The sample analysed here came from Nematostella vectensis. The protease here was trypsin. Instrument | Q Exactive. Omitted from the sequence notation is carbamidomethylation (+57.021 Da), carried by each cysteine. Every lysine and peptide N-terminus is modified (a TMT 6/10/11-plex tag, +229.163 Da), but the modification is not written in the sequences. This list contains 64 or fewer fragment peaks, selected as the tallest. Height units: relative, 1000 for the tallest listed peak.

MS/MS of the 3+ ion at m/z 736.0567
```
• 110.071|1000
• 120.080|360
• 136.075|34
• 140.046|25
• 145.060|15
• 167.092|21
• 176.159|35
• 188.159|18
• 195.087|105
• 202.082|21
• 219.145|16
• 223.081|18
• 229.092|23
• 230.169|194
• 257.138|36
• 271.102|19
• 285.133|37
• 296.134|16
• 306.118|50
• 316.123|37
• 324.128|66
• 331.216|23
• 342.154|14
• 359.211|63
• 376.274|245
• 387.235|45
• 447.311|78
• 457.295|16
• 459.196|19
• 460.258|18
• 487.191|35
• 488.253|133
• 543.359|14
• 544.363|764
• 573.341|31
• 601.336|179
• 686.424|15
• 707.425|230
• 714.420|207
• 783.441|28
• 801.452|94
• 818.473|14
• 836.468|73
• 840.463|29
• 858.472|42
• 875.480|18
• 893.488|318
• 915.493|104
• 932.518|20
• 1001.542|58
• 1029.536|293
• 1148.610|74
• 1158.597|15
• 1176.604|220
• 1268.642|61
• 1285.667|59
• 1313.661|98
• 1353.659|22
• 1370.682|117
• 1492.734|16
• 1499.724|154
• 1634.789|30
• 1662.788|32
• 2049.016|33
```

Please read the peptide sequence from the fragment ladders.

Neutral precursor mass: 2205.148 Da, from m/z 736.0567 at charge 3+.

y ions: C-terminus first, starting mass water plus a proton (19.018):
y1 376.274: +357.256 = K(+229.16)
y2 447.311: +71.037 = A
y3 544.363: +97.052 = P
y4 707.425: +163.062 = Y
y5 836.468: +129.043 = E
y6 893.488: +57.020 = G
y ion 1492.734: +599.246 = residues not identified by this step
From the last y ion to the intact peptide (MH+): 713.42 = residues not identified by this step

From the N-terminus, the b series, with one proton (1.007) as its origin:
b1 359.211: +358.204 = E with the terminal +229.16
b2 488.253: +129.042 = E
b3 601.336: +113.083 = L/I
b4 714.420: +113.084 = L/I
b5 801.452: +87.032 = S
b6 858.472: +57.020 = G
b7 915.493: +57.021 = G
b8 1029.536: +114.043 = N
b9 1176.604: +147.068 = F
b10 1313.661: +137.057 = H
b11 1370.682: +57.021 = G
b12 1499.724: +129.042 = E
b13 1662.788: +163.064 = Y
Delta (MH+ - H2O - last b): 525.36 = residues not identified by this step

Peptide: EEIISGGNFHGEYPAK | calculated mass: 2205.147 Da. Telling L from I takes more than these masses.

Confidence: 99%
Identified fragments: 110.071: Imm-H | 120.080: Imm-F | 136.075: Imm-Y | 145.060: internal SG | 167.092: internal HG-CO | 195.087: internal HG | 202.082: internal SGG | 229.092: internal GGN | 230.169: cleaved tag | 257.138: internal FH-CO | 285.133: internal FH | 306.118: internal HGE-H2O | 316.123: internal SGGN | 324.128: internal HGE | 331.216: a1+ | 342.154: internal FHG | 359.211: b1+ | 376.274: y1+ | 447.311: y2+ | 460.258: a2+ | 487.191: internal HGEY | 488.253: b2+ | 544.363: y3+ | 573.341: a3+ | 601.336: b3+ | 686.424: a4+ | 707.425: y4+ | 714.420: b4+ | 783.441: b5-H2O+ | 801.452: b5+ | 836.468: y5+ | 840.463: b6-H2O+ | 858.472: b6+ | 875.480: y6-H2O+ | 893.488: y6+ | 915.493: b7+ | 1001.542: a8+ | 1029.536: b8+ | 1148.610: a9+ | 1158.597: b9-H2O+ | 1176.604: b9+ | 1285.667: a10+ | 1313.661: b10+ | 1353.659: b11-NH3+ | 1370.682: b11+ | 1492.734: y12+ | 1499.724: b12+ | 1634.789: a13+ | 1662.788: b13+